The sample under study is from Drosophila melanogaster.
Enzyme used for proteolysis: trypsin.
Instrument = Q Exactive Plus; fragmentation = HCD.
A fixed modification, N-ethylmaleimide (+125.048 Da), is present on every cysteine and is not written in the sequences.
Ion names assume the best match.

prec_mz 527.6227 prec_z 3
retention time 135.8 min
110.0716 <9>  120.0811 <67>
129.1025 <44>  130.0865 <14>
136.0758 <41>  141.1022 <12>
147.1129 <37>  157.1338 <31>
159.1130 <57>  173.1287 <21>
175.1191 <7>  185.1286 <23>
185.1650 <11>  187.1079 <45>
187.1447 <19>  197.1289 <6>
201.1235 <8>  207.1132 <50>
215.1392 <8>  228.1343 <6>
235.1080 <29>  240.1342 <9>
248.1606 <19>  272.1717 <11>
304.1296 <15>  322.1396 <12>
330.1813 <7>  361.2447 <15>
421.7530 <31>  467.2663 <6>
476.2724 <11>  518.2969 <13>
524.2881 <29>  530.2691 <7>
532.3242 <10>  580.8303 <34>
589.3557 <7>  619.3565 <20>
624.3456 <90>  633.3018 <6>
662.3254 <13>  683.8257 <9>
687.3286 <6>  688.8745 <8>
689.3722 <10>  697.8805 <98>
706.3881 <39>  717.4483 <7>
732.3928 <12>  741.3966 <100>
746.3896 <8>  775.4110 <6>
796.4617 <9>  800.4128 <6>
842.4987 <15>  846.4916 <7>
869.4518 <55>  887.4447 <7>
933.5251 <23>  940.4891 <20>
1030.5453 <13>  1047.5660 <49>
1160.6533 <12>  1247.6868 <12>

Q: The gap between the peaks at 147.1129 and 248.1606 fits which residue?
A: The interval measures 101.0477 and matches threonine (T), residue mass 101.0477.

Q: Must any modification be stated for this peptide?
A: Negative.

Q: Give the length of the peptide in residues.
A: It has 14 residues.

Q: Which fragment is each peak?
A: [(120.0811, "F immonium"), (129.1025, "y1-H2O+"), (130.0865, "y1-NH3+"), (147.1129, "y1+"), (159.1130, "a2+"), (173.1287, "internal SI-CO"), (187.1079, "b2+"), (187.1447, "internal LT-CO"), (197.1289, "internal LT-H2O"), (201.1235, "internal SI"), (207.1132, "internal SF-CO"), (215.1392, "internal LT"), (228.1343, "internal IN"), (235.1080, "internal SF"), (248.1606, "y2+"), (304.1296, "internal SFS-H2O"), (322.1396, "internal SFS"), (361.2447, "y3+"), (467.2663, "y8++"), (476.2724, "y4+"), (524.2881, "y9++"), (580.8303, "y10++"), (589.3557, "y5+"), (624.3456, "y11++"), (688.8745, "y12-H2O++"), (689.3722, "y12-NH3++"), (697.8805, "y12++"), (717.4483, "y6+"), (732.3928, "y13-H2O++"), (741.3966, "y13++"), (846.4916, "y7+"), (933.5251, "y8+"), (1030.5453, "y9-NH3+"), (1047.5660, "y9+"), (1160.6533, "y10+"), (1247.6868, "y11+")]

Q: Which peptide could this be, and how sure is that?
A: VSFSINSEKLDLTK
Confidence in the match: 99%

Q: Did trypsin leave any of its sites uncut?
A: Yes; the enzyme missed 1, after K9.

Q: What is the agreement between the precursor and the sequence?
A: The calculated value is m/z 527.6225, and the resulting error is +0.3 ppm.

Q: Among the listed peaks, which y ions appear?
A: y1, y2, y3, y4, y5, y6, y7, y8, y9, y10, y11, y12 and y13.

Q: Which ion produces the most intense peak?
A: The peak at m/z 741.3966 comes from y13++, that is, the last 13 residues (SFSINSEKLDLTK), charge 2+.